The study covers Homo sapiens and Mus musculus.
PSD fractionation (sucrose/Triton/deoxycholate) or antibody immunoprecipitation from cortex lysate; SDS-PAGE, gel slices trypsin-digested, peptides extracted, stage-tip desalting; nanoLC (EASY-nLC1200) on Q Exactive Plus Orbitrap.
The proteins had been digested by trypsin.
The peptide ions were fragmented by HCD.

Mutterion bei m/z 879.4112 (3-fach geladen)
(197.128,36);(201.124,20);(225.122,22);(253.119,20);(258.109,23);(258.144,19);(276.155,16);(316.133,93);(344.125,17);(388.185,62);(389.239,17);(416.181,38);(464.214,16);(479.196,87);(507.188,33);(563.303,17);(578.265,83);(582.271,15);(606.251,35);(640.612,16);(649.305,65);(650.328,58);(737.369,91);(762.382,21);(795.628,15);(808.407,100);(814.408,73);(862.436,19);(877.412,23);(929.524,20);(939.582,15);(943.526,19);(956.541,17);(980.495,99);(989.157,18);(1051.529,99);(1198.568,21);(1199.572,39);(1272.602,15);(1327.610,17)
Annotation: y2 +EK 276.155, y3 +L 389.239, y5 +SS 563.303, y7 +SS 737.369, y8 +A 808.407, b2 +(ac)-LC(cam) 316.133, b3 +Y 479.196, b4 +V 578.265, b5 +A 649.305, b6 +L 762.382, b7 +D 877.412, y2-H2O 258.144, int TV 201.124, int EQ 258.109
Assignment: (ac)-LC(cam)YVALDFEQEM(ox)ATVASSSSLEK - fairly confident, 90%
Chemical formula: C113H178N26O42S2; Share of listed intensity explained: 44%; Backbone bonds with an ion: 11 of 22; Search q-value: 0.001; Species: Homo sapiens; Precursor neutral mass: 2635.212 Da; Stretches of unproven order: L1-C2, F8-V15, E22-K23